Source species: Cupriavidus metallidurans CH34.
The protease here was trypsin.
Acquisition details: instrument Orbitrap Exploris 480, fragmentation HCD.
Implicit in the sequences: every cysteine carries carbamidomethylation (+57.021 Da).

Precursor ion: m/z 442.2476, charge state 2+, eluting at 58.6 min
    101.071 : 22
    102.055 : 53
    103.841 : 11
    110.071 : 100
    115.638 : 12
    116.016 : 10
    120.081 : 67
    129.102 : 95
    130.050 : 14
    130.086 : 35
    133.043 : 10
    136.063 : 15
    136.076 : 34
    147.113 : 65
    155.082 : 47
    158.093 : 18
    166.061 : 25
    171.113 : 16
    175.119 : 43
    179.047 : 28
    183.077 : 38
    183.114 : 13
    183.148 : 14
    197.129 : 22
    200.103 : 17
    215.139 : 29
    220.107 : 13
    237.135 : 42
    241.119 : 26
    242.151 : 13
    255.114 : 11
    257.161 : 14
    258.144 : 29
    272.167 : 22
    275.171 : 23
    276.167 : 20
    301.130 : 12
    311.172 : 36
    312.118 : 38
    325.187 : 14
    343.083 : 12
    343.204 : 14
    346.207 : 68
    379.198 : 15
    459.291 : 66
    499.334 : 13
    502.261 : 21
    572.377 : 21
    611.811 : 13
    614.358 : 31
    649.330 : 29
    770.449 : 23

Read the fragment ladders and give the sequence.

Precursor record: m/z 442.2476 | charge 2+ | neutral mass 882.481 Da.

In the y series, reading runs from the C-terminus and begins at water plus a proton (19.018):
y1 147.113: +128.095 = K
y2 275.171: +128.058 = Q
y3 346.207: +71.036 = A
y4 459.291: +113.084 = L/I
y5 572.377: +113.086 = L/I
Step from the final y ion to the whole peptide (MH+): 311.11 = a gap, left open

b fragments, read from the N-terminus, starting with one proton (1.007):
b(n) 183.077: +182.070 = a gap, left open
b(n) 312.118: +129.041 = E

The steps fix [182.070 Da]ELLAQK, where a mass stands for residues that they leave open. L stands for leucine or isoleucine, which have the same mass.

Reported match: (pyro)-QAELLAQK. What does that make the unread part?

182.070 Da is (pyro)-QA, whose residues add up to 182.069.
The peptide's calculated mass is 882.481 Da.

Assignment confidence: 0.99
Explained peaks:
  101.07 Imm-Q
  102.06 Imm-E
  129.10 y1-H2O
  130.09 y1-NH3
  147.11 y1
  155.08 a2
  183.08 b2
  257.16 y2-H2O
  258.14 y2-NH3
  275.17 y2
  312.12 b3
  346.21 y3
  459.29 y4
  572.38 y5